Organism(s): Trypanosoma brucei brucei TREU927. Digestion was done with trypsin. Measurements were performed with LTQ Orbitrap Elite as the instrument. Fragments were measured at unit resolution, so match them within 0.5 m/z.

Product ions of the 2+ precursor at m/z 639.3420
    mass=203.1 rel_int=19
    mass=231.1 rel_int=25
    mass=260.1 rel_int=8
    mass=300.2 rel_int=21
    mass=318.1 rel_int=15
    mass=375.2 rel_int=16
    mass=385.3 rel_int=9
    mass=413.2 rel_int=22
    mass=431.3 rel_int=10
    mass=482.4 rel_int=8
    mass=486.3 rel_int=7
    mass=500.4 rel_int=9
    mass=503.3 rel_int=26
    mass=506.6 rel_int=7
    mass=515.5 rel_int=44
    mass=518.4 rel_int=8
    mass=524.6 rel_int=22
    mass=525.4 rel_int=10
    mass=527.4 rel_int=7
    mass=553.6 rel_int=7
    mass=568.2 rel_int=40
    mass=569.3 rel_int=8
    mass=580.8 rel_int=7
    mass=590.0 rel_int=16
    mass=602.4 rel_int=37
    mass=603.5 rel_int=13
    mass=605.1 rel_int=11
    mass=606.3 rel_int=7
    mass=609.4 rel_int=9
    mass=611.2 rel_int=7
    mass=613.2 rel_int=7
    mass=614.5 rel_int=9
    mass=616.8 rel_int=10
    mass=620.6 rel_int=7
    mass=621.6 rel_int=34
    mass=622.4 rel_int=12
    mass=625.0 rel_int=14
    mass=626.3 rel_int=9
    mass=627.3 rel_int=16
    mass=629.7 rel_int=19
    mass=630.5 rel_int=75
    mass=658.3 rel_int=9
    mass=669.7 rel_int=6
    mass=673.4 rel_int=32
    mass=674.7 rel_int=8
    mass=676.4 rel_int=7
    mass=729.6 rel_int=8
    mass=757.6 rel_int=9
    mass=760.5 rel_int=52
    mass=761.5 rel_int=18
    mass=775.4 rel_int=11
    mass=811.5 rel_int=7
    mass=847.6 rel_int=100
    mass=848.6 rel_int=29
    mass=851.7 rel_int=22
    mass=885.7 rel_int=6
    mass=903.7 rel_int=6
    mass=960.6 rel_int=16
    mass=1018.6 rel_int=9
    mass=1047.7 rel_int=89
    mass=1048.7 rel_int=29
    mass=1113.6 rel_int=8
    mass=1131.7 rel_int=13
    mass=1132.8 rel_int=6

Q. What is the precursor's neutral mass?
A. 1276.669 Da, found by subtracting 1.00728 from the m/z and multiplying the difference by 2.

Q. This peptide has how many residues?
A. Residues: 12.

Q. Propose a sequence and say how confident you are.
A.
1. VMSLSSAVQDIK	99%

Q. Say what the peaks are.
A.
  260.1 y2
  375.2 y3
  503.3 y4
  602.4 y5
  673.4 y6
  760.5 y7
  847.6 y8
  960.6 y9
  1047.7 y10
  524.6 y10^2
  590.0 y11^2
  231.1 b2
  318.1 b3
  431.3 b4
  518.4 b5
  676.4 b7
  775.4 b8
  903.7 b9
  1018.6 b10
  1131.7 b11
  486.3 y4-NH3
  515.5 y10-H2O^2
  300.2 b3-H2O
  413.2 b4-H2O
  500.4 b5-H2O
  658.3 b7-H2O
  1113.6 b11-H2O
  203.1 a2
  630.5 parent-H2O^2
  603.5 y5+i
  761.5 y7+i
  848.6 y8+i
  1048.7 y10+i
  1132.8 b11+i

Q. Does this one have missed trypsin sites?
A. Zero missed sites.